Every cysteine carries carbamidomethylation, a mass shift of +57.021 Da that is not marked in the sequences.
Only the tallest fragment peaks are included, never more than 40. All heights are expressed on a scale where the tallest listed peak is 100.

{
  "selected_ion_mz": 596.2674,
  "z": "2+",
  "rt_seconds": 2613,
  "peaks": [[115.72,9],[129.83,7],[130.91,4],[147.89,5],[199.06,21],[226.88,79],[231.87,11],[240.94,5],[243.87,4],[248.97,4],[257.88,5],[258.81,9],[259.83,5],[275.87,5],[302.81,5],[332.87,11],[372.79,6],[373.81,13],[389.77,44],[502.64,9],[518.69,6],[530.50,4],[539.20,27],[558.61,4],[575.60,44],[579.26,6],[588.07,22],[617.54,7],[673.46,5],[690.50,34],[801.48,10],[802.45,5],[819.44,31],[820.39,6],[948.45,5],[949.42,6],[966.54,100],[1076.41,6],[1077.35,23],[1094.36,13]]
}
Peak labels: 575.60 = y(6) | 690.50 = y(7) | 819.44 = y(8) | 966.54 = y(9) | 1094.36 = y(10) | 502.64 = b(4) | 617.54 = b(5) | 673.46 = y(7)-NH3 | 801.48 = y(8)-H2O | 948.45 = y(9)-H2O | 539.20 = y(10)-H2O^2+ | 820.39 = y(8) 13C
Assignment: PQFEDGEGGQK - 0.99
Formula: C50H74N14O20 | Precursor mass error: -0.1 ppm | Cleavages seen: 5 of 10 | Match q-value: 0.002 | Termini: one end was not made by the enzyme | Stretches of unproven order: G6-K11

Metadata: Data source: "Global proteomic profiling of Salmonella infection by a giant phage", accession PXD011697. Derived from Salmonella phage SPN3US. Conditions of this sample: material: cells; medium: M9CA medium with glucose. Protease: trypsin. Recorded on Orbitrap Fusion Lumos. MS2 resolution: low (0.5 m/z tolerance).